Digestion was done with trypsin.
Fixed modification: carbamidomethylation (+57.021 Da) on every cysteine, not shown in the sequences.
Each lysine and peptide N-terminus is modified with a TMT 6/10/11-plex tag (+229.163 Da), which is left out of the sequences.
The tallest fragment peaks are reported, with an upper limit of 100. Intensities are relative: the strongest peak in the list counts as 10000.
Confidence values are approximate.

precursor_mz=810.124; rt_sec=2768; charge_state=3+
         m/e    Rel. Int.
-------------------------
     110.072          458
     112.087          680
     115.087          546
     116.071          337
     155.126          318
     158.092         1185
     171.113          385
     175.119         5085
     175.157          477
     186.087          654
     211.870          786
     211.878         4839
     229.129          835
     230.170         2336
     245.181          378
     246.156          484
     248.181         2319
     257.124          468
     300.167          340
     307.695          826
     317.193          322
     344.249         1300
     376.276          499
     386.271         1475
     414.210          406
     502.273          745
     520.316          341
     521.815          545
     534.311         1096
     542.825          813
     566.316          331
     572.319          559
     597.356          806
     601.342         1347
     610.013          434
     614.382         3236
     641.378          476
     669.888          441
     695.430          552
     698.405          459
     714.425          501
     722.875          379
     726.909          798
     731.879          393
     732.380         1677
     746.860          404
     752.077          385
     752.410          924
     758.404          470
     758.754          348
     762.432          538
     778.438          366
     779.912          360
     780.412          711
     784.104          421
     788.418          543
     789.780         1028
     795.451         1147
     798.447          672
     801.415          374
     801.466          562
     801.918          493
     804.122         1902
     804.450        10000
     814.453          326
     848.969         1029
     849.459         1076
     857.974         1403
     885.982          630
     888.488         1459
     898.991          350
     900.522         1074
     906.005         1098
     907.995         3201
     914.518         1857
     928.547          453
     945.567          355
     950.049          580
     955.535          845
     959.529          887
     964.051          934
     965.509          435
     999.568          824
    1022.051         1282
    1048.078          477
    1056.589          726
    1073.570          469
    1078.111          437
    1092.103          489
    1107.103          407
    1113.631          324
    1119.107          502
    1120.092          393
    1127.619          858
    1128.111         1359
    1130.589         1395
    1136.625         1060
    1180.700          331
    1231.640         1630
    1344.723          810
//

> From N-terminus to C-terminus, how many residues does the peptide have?
The peptide has 21 residues.

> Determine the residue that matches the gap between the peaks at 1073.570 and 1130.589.
The gap equals 57.019 and corresponds to glycine (G), which has a residue mass of 57.021.

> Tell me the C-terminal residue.
R (arginine).

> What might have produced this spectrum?
RIDTVNRITGNASSIVANAAR 0.99

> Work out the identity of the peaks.
804.450 (parent-NH3^3), 175.119 (y1), 614.382 (b3), 907.995 (y18^2), 230.170 (cleaved tag), 804.122 (parent-H2O^3), 914.518 (b15^2), 1231.640 (y13), 386.271 (b1), 888.488 (y9), 857.974 (b14^2), 1130.589 (y12), 1128.111 (b20^2 isotope), 601.342 (y6), 1022.051 (y20^2), 158.092 (y1-NH3), 906.005 (b15-NH3^2), 534.311 (b7-NH3^2), 849.459 (b14-NH3^2), 848.969 (b14-H2O^2), 964.051 (b16^2), 959.529 (y10), 1127.619 (b20^2), 955.535 (b16-NH3^2), 229.129 (y2-NH3), 307.695 (b3^2), 999.568 (b17^2), 542.825 (b7^2), 1344.723 (y14), 597.356 (b3-NH3), 726.909 (b11-NH3^2), 502.273 (y5), 1056.589 (b18^2), 112.087 (Imm-R-NH3), 186.087 (int(NA)), 762.432 (b12-NH3^2), 1119.107 (b20-NH3^2), 714.425 (y7), 1092.103 (b19^2), 246.156 (y2), 1048.078 (b18-NH3^2), 641.378 (b9-NH3^2), 1073.570 (y11), 257.124 (int(ANA)), 698.405 (b4-NH3), 928.547 (b6), 669.888 (b10-NH3^2), 965.509 (y19^2), 414.210 (y4-NH3), 171.113 (int(VA)), 898.991 (y18-H2O^2), 300.167 (y3-NH3), 1180.700 (b8-NH3), 814.453 (b13^2), 317.193 (y3)

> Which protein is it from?
C-phycocyanin beta subunit (cpcB1, P06539), residues 38 to 58; number of other genes with the same peptide: 1.